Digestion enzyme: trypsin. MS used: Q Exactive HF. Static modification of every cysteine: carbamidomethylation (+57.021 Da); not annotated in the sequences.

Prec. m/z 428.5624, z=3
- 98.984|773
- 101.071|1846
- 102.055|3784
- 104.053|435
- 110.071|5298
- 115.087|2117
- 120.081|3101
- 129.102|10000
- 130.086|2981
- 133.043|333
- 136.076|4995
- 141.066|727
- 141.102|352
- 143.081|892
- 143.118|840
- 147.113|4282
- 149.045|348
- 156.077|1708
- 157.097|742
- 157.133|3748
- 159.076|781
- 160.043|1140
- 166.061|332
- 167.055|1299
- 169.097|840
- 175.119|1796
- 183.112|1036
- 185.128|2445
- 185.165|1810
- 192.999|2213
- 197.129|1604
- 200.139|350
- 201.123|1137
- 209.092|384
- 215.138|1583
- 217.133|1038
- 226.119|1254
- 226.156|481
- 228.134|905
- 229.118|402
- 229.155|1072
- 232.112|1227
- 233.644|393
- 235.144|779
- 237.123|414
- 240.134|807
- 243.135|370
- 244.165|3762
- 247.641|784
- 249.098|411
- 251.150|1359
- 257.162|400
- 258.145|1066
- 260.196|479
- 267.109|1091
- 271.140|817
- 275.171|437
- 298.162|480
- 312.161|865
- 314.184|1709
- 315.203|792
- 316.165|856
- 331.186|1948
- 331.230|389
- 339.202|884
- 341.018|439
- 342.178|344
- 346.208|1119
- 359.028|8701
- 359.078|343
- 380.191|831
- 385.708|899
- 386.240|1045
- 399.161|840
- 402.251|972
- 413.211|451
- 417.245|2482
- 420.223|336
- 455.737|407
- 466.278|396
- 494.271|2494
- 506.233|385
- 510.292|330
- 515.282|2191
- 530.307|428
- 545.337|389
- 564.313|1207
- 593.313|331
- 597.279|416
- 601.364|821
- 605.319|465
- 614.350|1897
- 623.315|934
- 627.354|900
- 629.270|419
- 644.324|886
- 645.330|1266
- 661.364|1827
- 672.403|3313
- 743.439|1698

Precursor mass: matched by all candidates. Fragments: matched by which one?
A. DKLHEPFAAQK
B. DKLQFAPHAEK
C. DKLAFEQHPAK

Candidate A: DKLHEPFAAQK. Compare the matched b and y ions: 11 for A, 2 for B and 2 for C.

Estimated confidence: firm
Explained peaks:
mz,ion
147.113,y1
275.171,y2
346.208,y3
417.245,y4
564.313,y5
661.364,y6
331.186,y6++
494.271,b4
247.641,b4++
623.315,b5
312.161,b5++
129.102,y1-H2O
130.086,y1-NH3
257.162,y2-H2O
258.145,y2-NH3
226.119,b2-H2O
339.202,b3-H2O
466.278,a4
271.140,internal-AAQ
316.165,internal-PFA
380.191,internal-LHE
101.071,imm(Q)
102.055,imm(E)
110.071,imm(H)
120.081,imm(F)